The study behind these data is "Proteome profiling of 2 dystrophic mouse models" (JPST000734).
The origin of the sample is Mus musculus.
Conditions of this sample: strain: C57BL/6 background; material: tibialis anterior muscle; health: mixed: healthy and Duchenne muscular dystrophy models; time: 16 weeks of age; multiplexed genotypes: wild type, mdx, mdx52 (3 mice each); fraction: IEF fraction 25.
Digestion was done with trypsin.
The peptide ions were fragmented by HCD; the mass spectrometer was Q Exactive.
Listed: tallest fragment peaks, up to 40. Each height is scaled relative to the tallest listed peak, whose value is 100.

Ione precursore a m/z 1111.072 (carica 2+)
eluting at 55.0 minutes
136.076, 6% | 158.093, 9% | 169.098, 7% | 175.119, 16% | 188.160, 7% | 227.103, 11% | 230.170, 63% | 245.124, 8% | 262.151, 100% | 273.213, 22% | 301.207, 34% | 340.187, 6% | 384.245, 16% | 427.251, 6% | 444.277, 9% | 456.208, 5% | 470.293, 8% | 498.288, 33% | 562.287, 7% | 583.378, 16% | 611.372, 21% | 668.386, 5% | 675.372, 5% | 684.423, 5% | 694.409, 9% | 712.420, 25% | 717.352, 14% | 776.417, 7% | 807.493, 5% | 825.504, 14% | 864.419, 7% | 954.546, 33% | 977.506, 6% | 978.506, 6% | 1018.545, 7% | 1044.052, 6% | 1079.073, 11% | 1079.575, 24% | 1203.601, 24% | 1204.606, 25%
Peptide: [TMT6plex]-AM[Oxidation]NLTLEPEIFPAATDSR
Confidence: 99%
PTMs: a TMT 6/10/11-plex tag on the N-terminus and oxidation on M2
Theoretical neutral mass: 2220.1299 Da
Protein: Aminoacylase-1 (Acy1, Q99JW2)
Protein positions: 333-350
Neutral mass: 2220.129 Da
Stretches of unproven order: M2-N3, L6-E7, P8-E9, P12-D16
Fragment matches: 158.093 = y1-NH3+, 169.098 = PA internal, 175.119 = y1+, 227.103 = EP internal, 230.170 = tag ion, 245.124 = y2-NH3+, 262.151 = y2+, 273.213 = a1+, 301.207 = b1+, 340.187 = LEP internal, 384.245 = b2-CH4SO+, 456.208 = PAATD internal, 498.288 = b3-CH4SO+, 562.287 = b3+, 611.372 = b4-CH4SO+, 675.372 = b4+, 712.420 = b5-CH4SO+, 717.352 = y7+, 776.417 = b5+, 825.504 = b6-CH4SO+, 864.419 = y8+, 954.546 = b7-CH4SO+, 977.506 = y9+, 978.506 = y9+ isotope, 1018.545 = b7+, 1079.073 = parent-CH4SO++, 1079.575 = parent-CH4SO++ isotope, 1203.601 = y11+, 1204.606 = y11+ isotope